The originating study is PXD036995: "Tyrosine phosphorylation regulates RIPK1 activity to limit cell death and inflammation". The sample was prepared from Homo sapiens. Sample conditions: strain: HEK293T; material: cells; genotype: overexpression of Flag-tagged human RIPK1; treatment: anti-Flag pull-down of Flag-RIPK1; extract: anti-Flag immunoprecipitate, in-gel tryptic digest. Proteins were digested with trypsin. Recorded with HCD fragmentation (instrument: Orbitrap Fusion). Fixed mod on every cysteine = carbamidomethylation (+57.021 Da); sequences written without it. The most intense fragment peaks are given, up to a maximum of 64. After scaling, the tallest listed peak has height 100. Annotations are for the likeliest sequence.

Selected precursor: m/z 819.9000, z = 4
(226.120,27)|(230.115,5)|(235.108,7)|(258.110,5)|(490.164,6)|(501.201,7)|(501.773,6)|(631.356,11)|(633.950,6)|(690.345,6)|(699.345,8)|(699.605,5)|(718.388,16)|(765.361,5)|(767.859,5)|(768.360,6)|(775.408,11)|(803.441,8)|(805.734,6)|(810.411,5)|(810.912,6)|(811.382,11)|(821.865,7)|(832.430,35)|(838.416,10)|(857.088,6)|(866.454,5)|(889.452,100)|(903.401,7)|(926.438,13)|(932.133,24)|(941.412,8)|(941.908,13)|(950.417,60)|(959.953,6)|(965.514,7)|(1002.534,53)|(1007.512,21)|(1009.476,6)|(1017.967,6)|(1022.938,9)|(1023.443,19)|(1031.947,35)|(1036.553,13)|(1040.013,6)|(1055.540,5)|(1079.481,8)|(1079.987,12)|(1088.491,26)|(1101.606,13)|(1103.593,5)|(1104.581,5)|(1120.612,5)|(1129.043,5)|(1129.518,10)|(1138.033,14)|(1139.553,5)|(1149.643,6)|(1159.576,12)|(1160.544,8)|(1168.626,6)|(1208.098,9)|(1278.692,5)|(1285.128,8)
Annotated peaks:
631.356	y7
718.388	y8 +S
775.408	y9 +G
832.430	y10 +G
889.452	y11 +G
1002.534	y12 +I
501.773	y12^2
1101.606	y13 +V
926.438	y19^2
1040.013	y22^2 +GAV
1159.576	y25^2 +PAA
1208.098	y26^2 +P
1285.128	y28^2 +GP
258.110	b2 +QE
765.361	b7
230.115	a2
Suggested sequence: QEPQPQGPPPAAGAVASYDYLVIGGGSGGLASAR + a calcium ion in place of two protons (+37.947 Da) (site open) (confidence 0.40)
Neutral mass: 3275.571 Da